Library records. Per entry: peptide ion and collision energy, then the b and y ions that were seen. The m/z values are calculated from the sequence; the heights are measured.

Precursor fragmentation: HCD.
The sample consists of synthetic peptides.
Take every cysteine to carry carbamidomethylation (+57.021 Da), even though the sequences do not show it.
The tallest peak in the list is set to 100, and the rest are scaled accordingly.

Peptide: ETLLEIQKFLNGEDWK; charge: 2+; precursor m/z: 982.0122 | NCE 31
ion 147.113: 18 [y1] / ion 231.098: 15 [b2] / ion 333.192: 100 [y2] / ion 344.182: 43 [b3] / ion 448.219: 21 [y3]
ion 457.266: 27 [b4] / ion 577.262: 3 [y4] / ion 586.308: 40 [b5] / ion 634.283: 25 [y5] / ion 689.362: 12 [y11^2]
ion 699.392: 14 [b6] / ion 748.326: 32 [y6] / ion 753.883: 12 [y12^2] / ion 810.425: 21 [y13^2] / ion 827.451: 7 [b7]
ion 861.410: 26 [y7] / ion 866.967: 15 [y14^2] / ion 917.491: 6 [y15^2] / ion 955.546: 3 [b8] / ion 1008.479: 50 [y8]
ion 1102.614: 14 [b9] / ion 1136.573: 41 [y9] / ion 1215.698: 12 [b10] / ion 1264.632: 37 [y10] / ion 1329.741: 6 [b11]
ion 1377.716: 32 [y11] / ion 1506.759: 21 [y12] / ion 1515.805: 2 [b13] / ion 1619.843: 7 [y13] / ion 1630.832: 20 [b14]

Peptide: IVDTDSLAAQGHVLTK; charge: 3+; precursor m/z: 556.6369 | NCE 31
ion 147.113: 32 [y1] / ion 213.160: 81 [b2] / ion 248.160: 33 [y2] / ion 328.187: 11 [b3] / ion 361.245: 27 [y3]
ion 391.730: 3 [y7^2] / ion 427.248: 7 [y8^2] / ion 429.234: 4 [b4] / ion 460.313: 14 [y4] / ion 462.767: 15 [y9^2]
ion 519.309: 12 [y10^2] / ion 562.825: 22 [y11^2] / ion 597.372: 12 [y5] / ion 604.799: 4 [b12^2] / ion 620.338: 24 [y12^2]
ion 631.293: 6 [b6] / ion 654.393: 48 [y6] / ion 670.862: 30 [y13^2] / ion 728.376: 100 [y14^2] / ion 777.910: 33 [y15^2]
ion 782.452: 38 [y7] / ion 853.489: 70 [y8] / ion 924.526: 96 [y9] / ion 1037.610: 16 [y10] / ion 1124.642: 14 [y11]
ion 1208.591: 7 [b12] / ion 1239.669: 7 [y12]

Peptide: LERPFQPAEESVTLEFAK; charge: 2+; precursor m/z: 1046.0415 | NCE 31
ion 147.113: 33 [y1] / ion 218.150: 64 [y2] / ion 243.134: 12 [b2] / ion 365.218: 100 [y3] / ion 399.235: 38 [b3]
ion 494.261: 43 [y4] / ion 534.777: 16 [b9^2] / ion 599.299: 13 [b10^2] / ion 607.345: 30 [y5] / ion 642.815: 26 [b11^2]
ion 692.349: 21 [b12^2] / ion 708.393: 26 [y6] / ion 742.873: 59 [b13^2] / ion 771.415: 80 [b6] / ion 863.936: 22 [b15^2]
ion 924.978: 17 [y16^2] / ion 939.505: 19 [b8] / ion 989.499: 15 [y17^2] / ion 1068.547: 38 [b9] / ion 1197.590: 17 [b10]
ion 1284.622: 22 [b11] / ion 1320.668: 26 [y12] / ion 1383.690: 38 [b12] / ion 1484.738: 29 [b13] / ion 1597.822: 24 [b14]
ion 1726.865: 69 [b15] / ion 1873.933: 18 [b16]

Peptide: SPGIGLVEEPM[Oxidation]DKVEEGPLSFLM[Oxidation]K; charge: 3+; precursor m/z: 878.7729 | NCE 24
ion 147.113: 8 [y1] / ion 185.092: 19 [b2] / ion 242.114: 61 [b3] / ion 294.148: 14 [y2] / ion 355.198: 68 [b4]
ion 407.232: 6 [y3] / ion 412.219: 14 [b5] / ion 426.238: 4 [y7^2] / ion 525.303: 27 [b6] / ion 554.301: 9 [y4]
ion 583.792: 2 [y10^2] / ion 624.372: 28 [b7] / ion 633.326: 4 [y11^2] / ion 641.333: 11 [y5] / ion 685.337: 3 [b13^2]
ion 697.373: 6 [y12^2] / ion 734.871: 18 [b14^2] / ion 753.414: 13 [b8] / ion 754.417: 7 [y6] / ion 754.887: 3 [y13^2]
ion 799.393: 13 [b15^2] / ion 851.470: 23 [y7] / ion 863.914: 14 [b16^2] / ion 876.931: 45 [y15^2] / ion 882.457: 24 [b9]
ion 892.425: 10 [b17^2] / ion 908.491: 28 [y8] / ion 941.452: 15 [y16^2] / ion 997.493: 12 [b19^2] / ion 1005.974: 40 [y17^2]
ion 1037.534: 12 [y9] / ion 1041.009: 5 [b20^2] / ion 1055.508: 41 [y18^2] / ion 1112.050: 19 [y19^2] / ion 1114.543: 3 [b21^2]
ion 1126.545: 2 [b11] / ion 1140.561: 100 [y20^2] / ion 1166.576: 20 [y10] / ion 1197.103: 8 [y21^2] / ion 1225.613: 15 [y22^2]
ion 1241.572: 4 [b12] / ion 1244.603: 3 [b23^2] / ion 1265.645: 8 [y11]

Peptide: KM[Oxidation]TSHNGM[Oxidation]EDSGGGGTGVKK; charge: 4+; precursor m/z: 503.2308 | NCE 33
ion 147.113: 64 [y1] / ion 266.676: 48 [y5^2] / ion 275.208: 68 [y2] / ion 295.187: 60 [y6^2] / ion 301.142: 22 [b5^2]
ion 323.698: 73 [y7^2] / ion 352.208: 89 [y8^2] / ion 358.163: 26 [b6^2] / ion 380.719: 65 [y9^2] / ion 417.497: 25 [b11^3]
ion 424.235: 57 [y10^2] / ion 431.298: 100 [y4] / ion 460.192: 35 [b8^2] / ion 524.713: 29 [b9^2] / ion 532.345: 35 [y5]
ion 546.270: 24 [y12^2] / ion 582.226: 40 [b10^2] / ion 589.367: 40 [y6] / ion 601.276: 19 [b5] / ion 625.742: 30 [b11^2]
ion 646.388: 76 [y7] / ion 648.298: 17 [y14^2] / ion 654.253: 30 [b12^2] / ion 703.410: 58 [y8] / ion 739.785: 23 [b15^2]
ion 760.431: 50 [y9] / ion 847.463: 22 [y10]

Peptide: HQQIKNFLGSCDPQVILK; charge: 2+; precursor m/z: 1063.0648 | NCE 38
ion 147.113: 40 [y1] / ion 260.197: 39 [y2] / ion 266.125: 100 [b2] / ion 373.281: 19 [y3] / ion 394.183: 41 [b3]
ion 472.349: 10 [y4] / ion 507.267: 51 [b4] / ion 635.362: 6 [b5] / ion 697.461: 61 [y6] / ion 714.838: 28 [b12^2]
ion 749.405: 8 [b6] / ion 1009.558: 10 [b8]

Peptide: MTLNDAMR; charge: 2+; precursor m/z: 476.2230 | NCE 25
ion 175.119: 5 [y1] / ion 233.095: 37 [b2] / ion 306.159: 3 [y2] / ion 346.180: 1 [b3] / ion 360.179: 9 [y6^2]
ion 377.197: 11 [y3] / ion 410.703: 7 [y7^2] / ion 460.222: 2 [b4] / ion 492.223: 15 [y4] / ion 575.249: 1 [b5]
ion 606.266: 56 [y5] / ion 719.350: 100 [y6] / ion 820.398: 57 [y7]

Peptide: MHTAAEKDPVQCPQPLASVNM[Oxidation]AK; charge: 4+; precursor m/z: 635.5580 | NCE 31
ion 147.113: 37 [y1] / ion 269.107: 79 [b2] / ion 365.185: 14 [y3] / ion 370.154: 22 [b3] / ion 441.191: 12 [b4]
ion 442.700: 10 [b8^2] / ion 456.873: 14 [b12^3] / ion 473.755: 27 [y9^2] / ion 479.228: 24 [y4] / ion 491.227: 11 [b9^2]
ion 512.229: 11 [b5] / ion 540.761: 22 [b10^2] / ion 578.297: 17 [y5] / ion 604.790: 57 [b11^2] / ion 665.329: 56 [y6]
ion 666.326: 21 [y12^2] / ion 684.805: 78 [b12^2] / ion 733.332: 30 [b13^2] / ion 736.366: 100 [y7] / ion 797.361: 38 [b14^2]
ion 798.373: 21 [b22^3] / ion 849.450: 20 [y8] / ion 884.393: 16 [b8] / ion 946.503: 56 [y9]

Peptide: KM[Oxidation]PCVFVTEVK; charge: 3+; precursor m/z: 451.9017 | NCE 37
ion 147.113: 100 [y1] / ion 246.181: 91 [y2] / ion 267.114: 8 [b4^2] / ion 276.138: 44 [b2] / ion 373.190: 8 [b3]
ion 375.224: 15 [y3] / ion 476.271: 85 [y4] / ion 533.221: 68 [b4] / ion 575.340: 64 [y5] / ion 604.296: 7 [b10^2]
ion 632.289: 24 [b5] / ion 722.408: 28 [y6] / ion 779.358: 6 [b6]

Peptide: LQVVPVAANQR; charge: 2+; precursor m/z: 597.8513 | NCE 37
ion 175.119: 5 [y1] / ion 242.150: 100 [b2] / ion 303.178: 2 [y2] / ion 341.218: 33 [b3] / ion 378.212: 3 [y7^2]
ion 417.220: 1 [y3] / ion 427.746: 1 [y8^2] / ion 440.287: 1 [b4] / ion 488.258: 2 [y4] / ion 537.340: 1 [b5]
ion 559.295: 6 [y5] / ion 658.363: 2 [y6] / ion 755.416: 59 [y7] / ion 854.484: 10 [y8] / ion 953.553: 13 [y9]
ion 1081.611: 1 [y10]

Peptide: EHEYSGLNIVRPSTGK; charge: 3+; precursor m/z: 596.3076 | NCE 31
ion 147.113: 17 [y1] / ion 204.134: 15 [y2] / ion 267.109: 69 [b2] / ion 305.182: 7 [y3] / ion 372.722: 5 [y7^2]
ion 396.151: 30 [b3] / ion 486.285: 8 [y9^2] / ion 489.267: 19 [y5] / ion 522.243: 3 [b9^2] / ion 542.827: 5 [y10^2]
ion 571.338: 23 [y11^2] / ion 614.854: 50 [y12^2] / ion 645.368: 21 [y6] / ion 696.386: 74 [y13^2] / ion 703.268: 7 [b6]
ion 744.436: 35 [y7] / ion 760.907: 100 [y14^2] / ion 792.394: 6 [b14^2] / ion 816.352: 5 [b7] / ion 820.905: 5 [b15^2]
ion 857.520: 11 [y8] / ion 930.395: 8 [b8] / ion 971.563: 14 [y9] / ion 1141.669: 5 [y11] / ion 1228.701: 6 [y12]